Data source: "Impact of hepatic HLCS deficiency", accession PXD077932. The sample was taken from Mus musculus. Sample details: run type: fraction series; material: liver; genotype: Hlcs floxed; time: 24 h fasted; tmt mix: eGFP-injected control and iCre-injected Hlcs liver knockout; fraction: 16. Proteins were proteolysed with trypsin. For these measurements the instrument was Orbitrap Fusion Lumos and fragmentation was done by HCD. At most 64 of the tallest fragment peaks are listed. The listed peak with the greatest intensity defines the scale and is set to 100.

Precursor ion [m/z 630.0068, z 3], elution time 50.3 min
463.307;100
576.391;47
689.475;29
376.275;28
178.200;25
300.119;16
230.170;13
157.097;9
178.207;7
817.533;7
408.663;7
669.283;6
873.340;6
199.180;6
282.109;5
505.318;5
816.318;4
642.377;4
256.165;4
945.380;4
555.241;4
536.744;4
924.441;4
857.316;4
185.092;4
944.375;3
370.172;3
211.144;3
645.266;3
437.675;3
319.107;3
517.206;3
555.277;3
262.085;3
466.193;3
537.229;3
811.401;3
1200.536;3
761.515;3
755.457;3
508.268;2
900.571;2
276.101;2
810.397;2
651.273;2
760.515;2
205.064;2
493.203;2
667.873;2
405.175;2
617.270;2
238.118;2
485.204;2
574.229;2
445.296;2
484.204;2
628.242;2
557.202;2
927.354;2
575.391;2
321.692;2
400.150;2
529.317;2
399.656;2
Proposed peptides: {"VGVPSDPSANM[+15.9949]GALISK[+229.1629]": 0.99}
Calculated mass: 1886.9975 Da; Mass error: +0.6 ppm; Matched intensity: 68%; Bond coverage: 11 of 16; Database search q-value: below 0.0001; Source protein: 2-aminomuconic semialdehyde dehydrogenase (Aldh8a1, Q8BH00); Organism: Mus musculus; Residues the ladder does not order: V1-G2, P4-D6, P7-A9
Ion assignments: y2 = 463.307; y3 = 576.391; y4 = 689.475; y1 = 376.275; internal PSD = 300.119; tag ion = 230.170; b2 = 157.097; y6 = 817.533; internal PSD-H2O = 282.109; b3 = 256.165; internal PSDPSA = 555.241; b10 = 924.441; internal PS = 185.092; internal PSAN = 370.172; internal NM[+15.9949]G = 319.107; internal PSANM[+15.9949] = 517.206; b6 = 555.277; internal NM[+15.9949] = 262.085; y7-CH4SO = 900.571; internal M[+15.9949]GA = 276.101; b9 = 810.397; y5 = 760.515; internal M[+15.9949]G = 205.064; internal PSANM[+15.9949]G = 574.229; y2-H2O = 445.296; internal PSDPS = 484.204